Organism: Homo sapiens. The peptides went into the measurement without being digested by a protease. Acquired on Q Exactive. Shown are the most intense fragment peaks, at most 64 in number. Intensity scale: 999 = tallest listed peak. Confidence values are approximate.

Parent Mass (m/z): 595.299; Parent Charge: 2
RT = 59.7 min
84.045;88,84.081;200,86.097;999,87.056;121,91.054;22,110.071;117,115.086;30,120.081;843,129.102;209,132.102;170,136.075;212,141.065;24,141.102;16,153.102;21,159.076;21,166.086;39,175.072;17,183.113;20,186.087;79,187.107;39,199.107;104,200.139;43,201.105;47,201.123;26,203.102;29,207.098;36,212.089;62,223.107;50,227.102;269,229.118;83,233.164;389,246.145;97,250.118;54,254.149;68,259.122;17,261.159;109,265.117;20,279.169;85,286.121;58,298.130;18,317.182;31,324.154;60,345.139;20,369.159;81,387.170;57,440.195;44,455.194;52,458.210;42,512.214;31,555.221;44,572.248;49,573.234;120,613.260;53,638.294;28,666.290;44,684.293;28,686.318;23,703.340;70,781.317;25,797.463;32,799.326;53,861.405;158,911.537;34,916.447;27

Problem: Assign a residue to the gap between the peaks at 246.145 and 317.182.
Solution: That is a gap of 71.037, so it matches alanine (A) (residue mass 71.037).

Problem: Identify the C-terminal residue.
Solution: It is leucine or isoleucine (L/I).

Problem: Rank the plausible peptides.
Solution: {"FLPEPMGTANI": "very strong, 98%"}

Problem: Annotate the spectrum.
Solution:
86.097,imm. L/I
120.081,imm. F
233.164,a2
227.102,int. PE
132.102,y1
87.056,imm. N
261.159,b2
199.107,int. PE-CO
246.145,y2
84.045,imm. E-H2O
229.118,y2-NH3
186.087,int. AN
703.340,y7
324.154,int. PEP
286.121,int. PMG
387.170,int. PMGT
613.260,int. PEPMGT
455.194,int. PEPM
572.248,int. PMGTAN
458.210,int. PMGTA
512.214,int. PEPMG
317.182,y3
141.065,int. GT-H2O
686.318,y7-NH3
159.076,int. GT